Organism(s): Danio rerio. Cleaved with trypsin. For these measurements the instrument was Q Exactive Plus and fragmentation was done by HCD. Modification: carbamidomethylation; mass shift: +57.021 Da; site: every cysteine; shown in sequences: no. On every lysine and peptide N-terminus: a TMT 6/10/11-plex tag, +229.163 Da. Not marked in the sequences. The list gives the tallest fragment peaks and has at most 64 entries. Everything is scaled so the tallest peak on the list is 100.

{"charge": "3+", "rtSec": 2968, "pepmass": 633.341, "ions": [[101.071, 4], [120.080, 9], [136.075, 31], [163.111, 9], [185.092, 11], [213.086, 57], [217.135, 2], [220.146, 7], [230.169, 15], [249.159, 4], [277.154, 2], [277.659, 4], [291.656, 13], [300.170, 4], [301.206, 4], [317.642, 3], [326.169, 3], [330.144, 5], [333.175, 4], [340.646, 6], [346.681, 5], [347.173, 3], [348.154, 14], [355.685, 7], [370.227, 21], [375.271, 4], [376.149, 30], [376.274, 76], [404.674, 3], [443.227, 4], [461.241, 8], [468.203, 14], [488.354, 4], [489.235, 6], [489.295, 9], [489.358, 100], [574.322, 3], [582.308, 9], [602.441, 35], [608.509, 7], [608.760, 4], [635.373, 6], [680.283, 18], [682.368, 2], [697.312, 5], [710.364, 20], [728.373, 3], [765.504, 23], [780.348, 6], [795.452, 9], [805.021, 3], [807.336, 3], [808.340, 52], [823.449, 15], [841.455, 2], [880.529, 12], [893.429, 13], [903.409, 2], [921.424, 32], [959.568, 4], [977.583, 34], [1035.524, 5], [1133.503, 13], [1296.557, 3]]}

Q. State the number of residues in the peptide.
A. It contains 12 residues.

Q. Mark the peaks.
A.
| m/z | ion |
|---|---|
| 376.274 | y1+ |
| 489.358 | y2+ |
| 602.441 | y3+ |
| 765.504 | y4+ |
| 880.529 | y5+ |
| 977.583 | y6+ |
| 489.295 | y6++ |
| 301.206 | b1+ |
| 468.203 | b2+ |
| 680.283 | b4+ |
| 808.340 | b5+ |
| 921.424 | b6+ |
| 1133.503 | b8+ |
| 1296.557 | b9+ |
| 959.568 | y6-H2O+ |
| 370.227 | b2-H3PO4+ |
| 582.308 | b4-H3PO4+ |
| 710.364 | b5-H3PO4+ |
| 823.449 | b6-H3PO4+ |
| 903.409 | b6-H2O+ |
| 1035.524 | b8-H3PO4+ |
| 780.348 | a5+ |
| 893.429 | a6+ |
| 185.092 | internal PD-CO |
| 213.086 | internal PD |
| 249.159 | internal YL-CO |
| 277.154 | internal YL |
| 326.169 | internal LPD |
| 376.149 | internal PDY |
| 489.235 | internal LPDY |
| 101.071 | imm Q |
| 136.075 | imm Y |
| 230.169 | tag ion |

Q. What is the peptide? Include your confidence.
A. AS(ph)PDQLPDYLLK - confident